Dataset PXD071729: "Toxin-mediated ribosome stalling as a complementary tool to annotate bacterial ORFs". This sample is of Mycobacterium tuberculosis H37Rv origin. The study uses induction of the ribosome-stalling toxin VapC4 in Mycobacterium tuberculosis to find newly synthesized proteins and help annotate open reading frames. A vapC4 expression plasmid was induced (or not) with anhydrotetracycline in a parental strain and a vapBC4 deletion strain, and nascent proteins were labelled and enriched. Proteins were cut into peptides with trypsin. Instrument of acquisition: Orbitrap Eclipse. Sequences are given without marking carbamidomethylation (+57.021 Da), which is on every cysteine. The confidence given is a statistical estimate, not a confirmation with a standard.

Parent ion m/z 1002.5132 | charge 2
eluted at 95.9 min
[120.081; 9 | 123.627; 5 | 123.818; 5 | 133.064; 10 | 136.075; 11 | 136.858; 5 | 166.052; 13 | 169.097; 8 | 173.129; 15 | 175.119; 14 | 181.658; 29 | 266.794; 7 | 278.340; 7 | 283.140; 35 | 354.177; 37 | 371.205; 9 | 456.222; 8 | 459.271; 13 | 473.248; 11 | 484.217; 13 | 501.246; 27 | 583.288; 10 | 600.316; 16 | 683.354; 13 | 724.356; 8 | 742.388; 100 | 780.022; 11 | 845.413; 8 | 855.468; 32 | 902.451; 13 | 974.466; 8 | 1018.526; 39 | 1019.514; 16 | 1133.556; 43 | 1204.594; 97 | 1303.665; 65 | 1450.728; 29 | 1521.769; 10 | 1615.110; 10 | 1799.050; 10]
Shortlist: {"TVPANAFVADYLPGEAAAAR": "99%"}
Formula: C90H138N24O28
Theoretical neutral mass: 2003.0112 Da
Mass error: +0.3 ppm
Cleavages seen: 11 of 19
Protein: PGL/p-HBAD biosynthesis rhamnosyltransferase (Rv2962c, P9WN09)
Measured neutral mass: 2003.012 Da
Annotation:
120.081  imm F
136.075  imm Y
169.097  int(PA)
173.129  a2
175.119  y1
283.140  int(PAN)
354.177  int(PANA)
371.205  y4-NH3
459.271  y5
501.246  int(PANAF)
600.316  int(PANAFV)
683.354  b7-H2O
742.388  y8
845.413  y17-NH3++
855.468  y9
902.451  y18++
1018.526  y10
1133.556  y11
1204.594  y12
1303.665  y13
1450.728  y14
1521.769  y15